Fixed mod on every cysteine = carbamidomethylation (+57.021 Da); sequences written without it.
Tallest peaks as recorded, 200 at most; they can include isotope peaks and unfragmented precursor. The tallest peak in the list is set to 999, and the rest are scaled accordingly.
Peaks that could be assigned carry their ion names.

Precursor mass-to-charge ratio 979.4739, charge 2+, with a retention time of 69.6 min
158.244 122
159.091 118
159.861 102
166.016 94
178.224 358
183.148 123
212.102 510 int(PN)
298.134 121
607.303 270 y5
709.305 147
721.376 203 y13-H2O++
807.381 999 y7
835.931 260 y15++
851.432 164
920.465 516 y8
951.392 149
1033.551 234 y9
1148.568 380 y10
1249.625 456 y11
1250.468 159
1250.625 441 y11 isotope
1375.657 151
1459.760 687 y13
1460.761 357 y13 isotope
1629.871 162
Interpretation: DGDPNPLTDLIAETETTR - very likely, 90%
Chemical formula: C81H132N22O34 | Error: +2.9 ppm | Backbone bonds with an ion: 8 of 17 | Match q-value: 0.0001 | Measured neutral mass: 1956.933 Da | Residues the ladder does not order: D1-D3, P4-N5, P6-L7, A12-E13, T14-R18

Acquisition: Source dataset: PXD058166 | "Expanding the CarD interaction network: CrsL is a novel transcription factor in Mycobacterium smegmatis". Sample organism: Mycolicibacterium smegmatis. Experimental condition: material: cells; genotype: ApeB-FLAG; treatment: anhydrotetracycline induction; dose: 10 ng/mL anhydrotetracycline; time: stationary phase (24 h); medium: Middlebrook 7H9 with 0.2% glycerol and 0.05% Tween 80; extract: anti-FLAG immunoprecipitation eluate. Proteins were subjected to digestion with trypsin. Fragment spectra were generated by HCD and measured on Orbitrap Fusion Lumos.